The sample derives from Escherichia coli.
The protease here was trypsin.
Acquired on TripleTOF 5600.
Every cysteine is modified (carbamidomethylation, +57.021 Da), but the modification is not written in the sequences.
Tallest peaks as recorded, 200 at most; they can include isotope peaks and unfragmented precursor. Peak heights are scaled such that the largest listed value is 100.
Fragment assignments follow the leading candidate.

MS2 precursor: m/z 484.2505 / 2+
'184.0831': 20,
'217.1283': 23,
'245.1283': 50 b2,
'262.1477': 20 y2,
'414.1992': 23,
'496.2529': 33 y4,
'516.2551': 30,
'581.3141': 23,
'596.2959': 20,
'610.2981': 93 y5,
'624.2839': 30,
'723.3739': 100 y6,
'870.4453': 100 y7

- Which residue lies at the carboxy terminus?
  Arginine (R)

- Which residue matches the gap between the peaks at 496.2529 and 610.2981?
  That is a gap of 114.0452, so it matches asparagine (N) (residue mass 114.0429).

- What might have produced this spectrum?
  PFLNAYSR (fairly high, 90%)

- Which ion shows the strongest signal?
  Ion: y6. m/z: 723.3739. Corresponds to the last 6 residues (LNAYSR), charge 1+.

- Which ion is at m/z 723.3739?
  The ion y6 gives the peak at m/z 723.3739; it corresponds to the last 6 residues (LNAYSR), charge 1+.